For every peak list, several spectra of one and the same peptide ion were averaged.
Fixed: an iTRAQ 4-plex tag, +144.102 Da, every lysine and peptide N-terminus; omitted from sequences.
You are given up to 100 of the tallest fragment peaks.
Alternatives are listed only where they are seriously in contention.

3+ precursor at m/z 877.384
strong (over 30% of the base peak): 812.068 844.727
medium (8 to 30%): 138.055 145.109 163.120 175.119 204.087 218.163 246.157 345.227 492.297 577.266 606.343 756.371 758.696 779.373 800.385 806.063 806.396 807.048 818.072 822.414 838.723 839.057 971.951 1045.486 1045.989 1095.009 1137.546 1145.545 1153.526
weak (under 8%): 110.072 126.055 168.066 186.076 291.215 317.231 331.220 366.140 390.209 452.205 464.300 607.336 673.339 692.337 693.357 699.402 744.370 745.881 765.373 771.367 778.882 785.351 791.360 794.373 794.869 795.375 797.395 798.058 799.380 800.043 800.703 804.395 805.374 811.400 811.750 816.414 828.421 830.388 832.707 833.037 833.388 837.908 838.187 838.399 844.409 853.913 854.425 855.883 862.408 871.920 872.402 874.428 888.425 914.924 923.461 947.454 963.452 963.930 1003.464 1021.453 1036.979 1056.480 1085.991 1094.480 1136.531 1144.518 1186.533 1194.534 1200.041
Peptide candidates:
* TVFNSETPS[+79.9663]RQNS[+79.9663]VSSNTSQR 60%
* TVFNSET[+79.9663]PSRQNS[+79.9663]VSSNTSQR 25%
* TVFNSETPS[+79.9663]RQNSVS[+79.9663]SNTSQR 5%
Protein match: Target of Myb1 membrane trafficking protein (Tom1, O88746) | Residues: 168-188 | Organism: Mus musculus
Assignments (top candidate):
cleaved tag 145.109
y_1 175.119
a_1 218.163
b_1 246.157
a_2 317.231
b_2 345.227
y_3 390.209
a_3 464.300
b_3 492.297
b_4 606.343
b_4 13C 607.336
y_12-H3PO4(2+) 673.339
y_6 692.337
b_12-H3PO4(2+) 744.370
y_7 779.373
b_6-H2O 804.395
b_6-NH3 805.374
b_6 822.414
precursor-H3PO4(3+) 844.727
y_15-H3PO4(2+) 855.883
b_7 923.461
y_9-H3PO4 947.454
y_17-H3PO4(2+) 963.930
b_17-H3PO4(2+) 1021.453
y_19-H3PO4(2+) 1094.480

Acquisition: The sample under study is from Mus musculus. Precursor fragmentation: HCD.